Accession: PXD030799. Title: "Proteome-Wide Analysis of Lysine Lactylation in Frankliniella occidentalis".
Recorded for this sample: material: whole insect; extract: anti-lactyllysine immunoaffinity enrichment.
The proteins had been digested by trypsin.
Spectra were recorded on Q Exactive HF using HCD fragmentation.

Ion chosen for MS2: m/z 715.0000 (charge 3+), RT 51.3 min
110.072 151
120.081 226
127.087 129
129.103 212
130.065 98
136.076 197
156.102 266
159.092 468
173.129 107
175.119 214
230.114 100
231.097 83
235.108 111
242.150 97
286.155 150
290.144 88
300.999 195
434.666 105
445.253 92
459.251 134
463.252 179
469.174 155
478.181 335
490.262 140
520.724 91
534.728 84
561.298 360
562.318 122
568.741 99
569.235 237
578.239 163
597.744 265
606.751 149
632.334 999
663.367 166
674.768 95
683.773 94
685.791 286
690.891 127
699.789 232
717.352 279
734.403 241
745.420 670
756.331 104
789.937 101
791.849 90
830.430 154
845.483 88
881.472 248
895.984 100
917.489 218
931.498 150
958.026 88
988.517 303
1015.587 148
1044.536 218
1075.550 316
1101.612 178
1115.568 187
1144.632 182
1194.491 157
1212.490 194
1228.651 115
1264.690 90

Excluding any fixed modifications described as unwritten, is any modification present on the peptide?
Yes, the following: lactylation on K16.

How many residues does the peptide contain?
Residue count: 18.

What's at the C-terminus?
Arginine (R)

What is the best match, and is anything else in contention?
1. DFHDTHDSLSGWLAAK[Lactyl]DR - 90%

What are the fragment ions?
y1 175.119
y2 290.144
y3 490.262
y4 561.298
y5 632.334
y6 745.420
y7 931.498
y8 988.517
y9 1075.550
b7++ 434.666
b8++ 478.181
b9++ 534.728
b10++ 578.239
b11 1212.490
b11++ 606.751
b12++ 699.789
b13++ 756.331
b14++ 791.849
b8-H2O++ 469.174
b10-H2O++ 569.235
b11-H2O 1194.491
b11-H2O++ 597.744
a2 235.108
imm H 110.072
imm F 120.081
imm W 159.092

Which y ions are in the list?
y1, y2, y3, y4, y5, y6, y7, y8 and y9.